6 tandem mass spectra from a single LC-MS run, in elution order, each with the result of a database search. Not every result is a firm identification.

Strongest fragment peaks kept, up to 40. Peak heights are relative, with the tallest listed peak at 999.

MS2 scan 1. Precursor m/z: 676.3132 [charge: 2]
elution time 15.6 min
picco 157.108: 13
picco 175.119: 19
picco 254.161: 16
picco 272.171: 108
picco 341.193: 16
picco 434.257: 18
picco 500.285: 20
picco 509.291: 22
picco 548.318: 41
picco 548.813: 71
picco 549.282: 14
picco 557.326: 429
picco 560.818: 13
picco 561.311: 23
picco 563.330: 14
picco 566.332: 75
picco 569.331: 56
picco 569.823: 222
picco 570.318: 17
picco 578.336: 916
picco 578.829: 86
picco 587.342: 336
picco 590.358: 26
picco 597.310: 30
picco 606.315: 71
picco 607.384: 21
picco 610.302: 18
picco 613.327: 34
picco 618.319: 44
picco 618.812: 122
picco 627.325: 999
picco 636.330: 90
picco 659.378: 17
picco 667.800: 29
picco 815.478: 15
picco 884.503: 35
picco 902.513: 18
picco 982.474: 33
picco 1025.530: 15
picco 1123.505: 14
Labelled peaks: y1 +R at 175.119; y2 +P at 272.171; b1 +(tmtpro)-E at 434.257; b2 +R at 590.358; y1-H2O at 157.108; y2-H2O at 254.161; y3-H3PO4 at 341.193; b3-H3PO4 at 659.378; b4-H3PO4 at 815.478; b5-H3PO4 at 982.474; precursor-H3PO4++ at 627.325; precursor-NH3++ at 667.800
Best match: (tmtpro)-ERS(ph)RS(ph)PR (confidence 99%)
Chemical formula: C42[13C]7H89N17[15N]2O21P2 | Backbone bonds with an ion: 4 of 6

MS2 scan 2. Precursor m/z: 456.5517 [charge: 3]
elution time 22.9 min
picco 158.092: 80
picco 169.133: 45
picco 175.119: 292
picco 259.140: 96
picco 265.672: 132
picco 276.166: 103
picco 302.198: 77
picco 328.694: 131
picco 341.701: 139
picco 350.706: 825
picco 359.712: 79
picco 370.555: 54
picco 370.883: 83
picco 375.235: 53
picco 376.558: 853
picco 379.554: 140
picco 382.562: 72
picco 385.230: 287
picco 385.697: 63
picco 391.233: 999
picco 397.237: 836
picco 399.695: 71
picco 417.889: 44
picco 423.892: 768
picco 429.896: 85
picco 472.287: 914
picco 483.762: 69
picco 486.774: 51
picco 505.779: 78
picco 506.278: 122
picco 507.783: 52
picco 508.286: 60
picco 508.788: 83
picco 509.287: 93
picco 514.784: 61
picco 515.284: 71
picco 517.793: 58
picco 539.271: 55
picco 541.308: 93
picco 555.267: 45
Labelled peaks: y1 +R at 175.119; y2 +T at 276.166; y3 +V at 375.235; y4 +P at 472.287; y1-NH3 at 158.092; y2-NH3 at 259.140; y5-H3PO4 at 541.308; b2-H3PO4++ at 265.672; b4-H3PO4++ at 399.695; precursor-H3PO4+++ at 423.892
Best match: (tmtpro)-S(ph)RTS(ph)PVTR (confidence 95%)
Chemical formula: C44[13C]7H93N15[15N]2O22P2 | Backbone bonds with an ion: 4 of 7

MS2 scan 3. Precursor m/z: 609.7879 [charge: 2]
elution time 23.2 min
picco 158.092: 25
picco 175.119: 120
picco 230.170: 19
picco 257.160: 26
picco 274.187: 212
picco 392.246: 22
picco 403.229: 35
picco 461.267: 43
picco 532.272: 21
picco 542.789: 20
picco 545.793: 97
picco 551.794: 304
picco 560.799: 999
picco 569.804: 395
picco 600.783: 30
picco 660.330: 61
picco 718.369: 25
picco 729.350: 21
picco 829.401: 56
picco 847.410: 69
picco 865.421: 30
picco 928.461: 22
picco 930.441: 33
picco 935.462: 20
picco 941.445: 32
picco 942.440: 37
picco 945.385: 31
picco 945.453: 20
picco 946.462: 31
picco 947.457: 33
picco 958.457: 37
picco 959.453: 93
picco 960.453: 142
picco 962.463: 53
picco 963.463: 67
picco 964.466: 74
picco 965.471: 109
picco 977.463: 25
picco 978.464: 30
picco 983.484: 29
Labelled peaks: y1 +R at 175.119; y2 +V at 274.187; y3 +E at 403.229; y4 +E at 532.272; y5 +Q at 660.330; b1 +(tmtpro)-S at 392.246; b5 at 945.385; y1-NH3 at 158.092; y2-NH3 at 257.160; y6-H3PO4 at 729.350; b2-H3PO4 at 461.267; b4-H3PO4 at 718.369; b5-H3PO4 at 847.410; precursor-H3PO4++ at 560.799; precursor-H2O++ at 600.783
Best match: (tmtpro)-SS(ph)QEEVR (confidence 98%)
Chemical formula: C40[13C]7H81N12[15N]2O21P | Backbone bonds with an ion: 6 of 6

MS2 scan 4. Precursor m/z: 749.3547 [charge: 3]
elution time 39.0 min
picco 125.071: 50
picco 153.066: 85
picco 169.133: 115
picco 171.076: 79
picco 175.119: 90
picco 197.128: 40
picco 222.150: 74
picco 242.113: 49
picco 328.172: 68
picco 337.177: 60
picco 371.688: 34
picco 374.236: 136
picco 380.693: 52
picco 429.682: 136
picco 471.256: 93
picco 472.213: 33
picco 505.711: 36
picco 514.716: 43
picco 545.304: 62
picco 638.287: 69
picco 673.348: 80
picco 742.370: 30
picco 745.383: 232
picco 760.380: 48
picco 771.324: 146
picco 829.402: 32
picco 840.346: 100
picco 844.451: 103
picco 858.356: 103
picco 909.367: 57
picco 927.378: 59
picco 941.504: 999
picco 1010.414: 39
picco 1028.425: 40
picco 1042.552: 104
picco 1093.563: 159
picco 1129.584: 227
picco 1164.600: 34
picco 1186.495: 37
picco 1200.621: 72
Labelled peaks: y1 +R at 175.119; y4 +QIE at 545.304; y6 +AE at 745.383; y7 +V at 844.451; y8 +P at 941.504; y8++ at 471.256; y9 +T at 1042.552; y10 +S at 1129.584; y11 +A at 1200.621; b1 +(tmtpro)-S(ph) at 472.213; b4 +PSD at 771.324; b5 +S at 858.356; b3-H2O at 638.287; b4-H3PO4 at 673.348; b5-H3PO4 at 760.380; b5-H2O at 840.346; b6-H2O at 927.378; b7-H2O at 1028.425; b9-H2O at 1186.495; PV-CO internal at 169.133; PV internal at 197.128
Best match: (tmtpro)-S(ph)PSDSSTASTPVAEQIER (confidence 99%)
Chemical formula: C83[13C]7H150N23[15N]2O39P | Backbone bonds with an ion: 11 of 17

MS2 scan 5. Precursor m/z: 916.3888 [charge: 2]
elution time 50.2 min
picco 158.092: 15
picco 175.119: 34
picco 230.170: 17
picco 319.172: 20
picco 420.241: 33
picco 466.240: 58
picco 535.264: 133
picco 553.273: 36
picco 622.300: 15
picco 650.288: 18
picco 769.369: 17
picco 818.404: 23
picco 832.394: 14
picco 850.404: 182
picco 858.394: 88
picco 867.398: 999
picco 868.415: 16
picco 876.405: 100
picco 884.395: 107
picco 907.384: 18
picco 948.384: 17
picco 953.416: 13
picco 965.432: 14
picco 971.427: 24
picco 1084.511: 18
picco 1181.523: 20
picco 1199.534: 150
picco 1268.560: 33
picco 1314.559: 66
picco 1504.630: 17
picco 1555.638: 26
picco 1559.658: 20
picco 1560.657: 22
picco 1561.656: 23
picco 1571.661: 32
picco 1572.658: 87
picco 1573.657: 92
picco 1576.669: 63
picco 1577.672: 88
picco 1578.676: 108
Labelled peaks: y1 +R at 175.119; y3 +GS at 319.172; y4 +F at 466.240; y8 at 948.384; b1 +(tmtpro)-D at 420.241; b2 +D at 535.264; b3 +S at 622.300; b4 +F at 769.369; b5 +D at 884.395; b6 +S at 971.427; b7 +L at 1084.511; b8 +D at 1199.534; y1-NH3 at 158.092; y6-H3PO4 at 650.288; y8-H3PO4 at 850.404; y9-H3PO4 at 965.432; y12-H3PO4 at 1314.559; b6-H2O at 953.416; b8-H2O at 1181.523; b9-H3PO4 at 1268.560; precursor-H3PO4++ at 867.398; precursor-H2O++ at 907.384
Best match: (tmtpro)-DDSFDSLDS(ph)FGSR (confidence 70%); (tmtpro)-DDSFDS(ph)LDSFGSR (confidence 30%)

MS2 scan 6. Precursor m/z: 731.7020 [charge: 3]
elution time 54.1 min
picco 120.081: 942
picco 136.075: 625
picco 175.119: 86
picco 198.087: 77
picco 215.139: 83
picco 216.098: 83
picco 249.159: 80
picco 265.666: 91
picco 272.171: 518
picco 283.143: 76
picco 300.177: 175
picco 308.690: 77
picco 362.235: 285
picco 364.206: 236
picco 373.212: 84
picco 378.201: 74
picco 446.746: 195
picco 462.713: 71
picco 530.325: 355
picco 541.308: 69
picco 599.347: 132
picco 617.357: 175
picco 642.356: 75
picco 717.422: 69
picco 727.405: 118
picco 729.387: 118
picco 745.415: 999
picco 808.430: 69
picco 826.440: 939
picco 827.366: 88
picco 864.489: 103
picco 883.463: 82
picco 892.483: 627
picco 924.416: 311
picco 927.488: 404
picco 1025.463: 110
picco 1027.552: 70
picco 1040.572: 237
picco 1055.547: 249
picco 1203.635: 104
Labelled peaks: y1 +R at 175.119; y2 +P at 272.171; y7 at 827.366; y8 +P at 924.416; y8++ at 462.713; y9 +T at 1025.463; b1 +(tmtpro)-G at 362.235; b3 +PA at 530.325; b4 +S at 617.357; b5 +Q at 745.415; b6 +F at 892.483; b7 +Y at 1055.547; y5-H3PO4 at 541.308; y6-H3PO4 at 642.356; y7-H3PO4 at 729.387; y8-H3PO4 at 826.440; y9-H3PO4 at 927.488; y10-H3PO4 at 1040.572; y11-H3PO4 at 1203.635; b4-H2O at 599.347; b5-H2O at 727.405; a5 at 717.422; a6 at 864.489; a7 at 1027.552; SQ-H2O internal at 198.087; IT internal at 215.139; SQ internal at 216.098; YIT internal at 378.201; imm. F at 120.081; imm. Y at 136.075
Best match: (tmtpro)-GPASQFYITPSTSLS(ph)PR (confidence 90%); (tmtpro)-GPASQFYITPSTS(ph)LSPR (confidence 5%)
Chemical formula: C89[13C]7H151N22[15N]2O32P | Backbone bonds with an ion: 11 of 16

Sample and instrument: Sample species: Homo sapiens. The study builds a human iPSC-derived sensory neuron model of paclitaxel-induced axon degeneration and screens kinase inhibitors for neuroprotection, identifying STE20 kinases (MAP4K4, MINK1, TNIK) as targets. This dataset holds the 24 high-pH reversed-phase fractions of one TMTpro 18plex phosphoproteome multiplex, in which the compared conditions are mixed within each run. Experimental condition: run type: fraction series; extract: Fe-NTA phosphopeptide enrichment; fraction: 17. Digestion of the proteins employed trypsin. Mass spectrometer Orbitrap Ascend, fragmentation HCD.